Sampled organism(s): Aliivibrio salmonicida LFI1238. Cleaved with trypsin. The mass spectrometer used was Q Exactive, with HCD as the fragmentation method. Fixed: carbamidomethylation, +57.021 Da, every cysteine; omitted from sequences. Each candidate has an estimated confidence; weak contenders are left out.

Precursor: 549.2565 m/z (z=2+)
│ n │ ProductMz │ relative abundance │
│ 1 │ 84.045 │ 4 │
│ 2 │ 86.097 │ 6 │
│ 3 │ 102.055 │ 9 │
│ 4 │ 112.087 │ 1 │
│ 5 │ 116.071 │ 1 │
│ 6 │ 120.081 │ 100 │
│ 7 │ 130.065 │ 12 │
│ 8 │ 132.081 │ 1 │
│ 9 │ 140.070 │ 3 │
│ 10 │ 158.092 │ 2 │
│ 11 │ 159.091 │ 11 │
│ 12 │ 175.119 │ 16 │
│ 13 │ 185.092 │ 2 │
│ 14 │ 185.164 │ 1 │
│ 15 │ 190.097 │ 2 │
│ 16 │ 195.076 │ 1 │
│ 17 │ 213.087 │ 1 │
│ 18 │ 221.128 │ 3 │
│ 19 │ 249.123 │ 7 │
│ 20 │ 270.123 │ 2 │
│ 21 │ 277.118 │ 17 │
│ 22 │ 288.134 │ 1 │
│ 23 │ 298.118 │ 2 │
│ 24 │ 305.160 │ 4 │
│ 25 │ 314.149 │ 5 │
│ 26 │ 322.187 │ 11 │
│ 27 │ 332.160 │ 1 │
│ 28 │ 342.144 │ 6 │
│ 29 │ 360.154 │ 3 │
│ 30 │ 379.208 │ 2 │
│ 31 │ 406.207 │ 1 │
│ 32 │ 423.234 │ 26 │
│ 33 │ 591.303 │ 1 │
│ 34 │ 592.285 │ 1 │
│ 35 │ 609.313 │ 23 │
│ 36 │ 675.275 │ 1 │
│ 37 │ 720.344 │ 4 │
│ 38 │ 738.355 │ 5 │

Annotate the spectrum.
Imm-F (120.08), y3 (423.23), y4 (609.31), int FE (277.12), y1 (175.12), y2 (322.19), Imm-W (159.09), Imm-E (102.06), int TF (249.12), b3-H2O (342.14), y5 (738.36), y5-H2O (720.34), a1 (84.05), y4²⁺ (305.16), int TF-CO (221.13), b3 (360.15), a2 (185.09), y1-NH3 (158.09), int WT-H2O (270.12), b2-H2O (195.08), y4-H2O (591.30), b5 (675.28), int WT (288.13), y3-NH3 (406.21), b2 (213.09), a3 (332.16), y4-NH3 (592.29), Imm-R-NH3 (112.09)

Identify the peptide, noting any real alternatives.
(pyro)-QTFEWTFR
Confidence: 99%
Competing matches: none found